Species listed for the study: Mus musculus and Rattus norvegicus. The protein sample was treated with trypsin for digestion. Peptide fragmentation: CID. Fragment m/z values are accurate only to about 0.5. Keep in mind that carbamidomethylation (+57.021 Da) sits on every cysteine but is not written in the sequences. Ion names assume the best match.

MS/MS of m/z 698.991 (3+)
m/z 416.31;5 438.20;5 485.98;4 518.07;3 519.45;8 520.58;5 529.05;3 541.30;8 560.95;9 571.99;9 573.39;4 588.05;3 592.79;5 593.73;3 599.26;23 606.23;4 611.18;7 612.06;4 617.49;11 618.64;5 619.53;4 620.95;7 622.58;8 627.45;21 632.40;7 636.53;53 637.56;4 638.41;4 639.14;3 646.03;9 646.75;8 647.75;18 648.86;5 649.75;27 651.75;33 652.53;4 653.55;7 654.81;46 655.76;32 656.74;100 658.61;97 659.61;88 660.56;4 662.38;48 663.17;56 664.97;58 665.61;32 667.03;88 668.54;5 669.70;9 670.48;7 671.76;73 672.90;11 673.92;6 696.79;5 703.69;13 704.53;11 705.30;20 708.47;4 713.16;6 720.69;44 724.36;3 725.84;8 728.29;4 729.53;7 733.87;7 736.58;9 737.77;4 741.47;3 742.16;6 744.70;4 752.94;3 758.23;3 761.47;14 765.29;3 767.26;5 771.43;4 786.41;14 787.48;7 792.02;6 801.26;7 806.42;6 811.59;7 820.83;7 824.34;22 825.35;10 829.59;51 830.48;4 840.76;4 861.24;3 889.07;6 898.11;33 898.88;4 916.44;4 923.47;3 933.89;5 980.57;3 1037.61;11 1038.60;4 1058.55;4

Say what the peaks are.
416.31: y3
786.41: y7
923.47: y8
980.57: y9
1037.61: y10
636.53: y12 2+
736.58: y14 2+
829.59: y16 2+
898.11: y17 2+
599.26: y17 3+
438.20: b5
824.34: b9
1058.55: b11
560.95: b18 3+
627.45: y12-H2O 2+
787.48: y7 isotope
825.35: b9 isotope
1038.60: y10 isotope

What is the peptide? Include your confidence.
GTAAHGEAEPHGGHSGPELQR
Estimated confidence: confident, 98%

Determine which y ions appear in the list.
y3, y7, y8, y9, y10, y12, y14, y16 and y17.

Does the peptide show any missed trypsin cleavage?
None.

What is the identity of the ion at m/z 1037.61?
The peak at m/z 1037.61 is y10: the last 10 residues (GGHSGPELQR), charge 1+.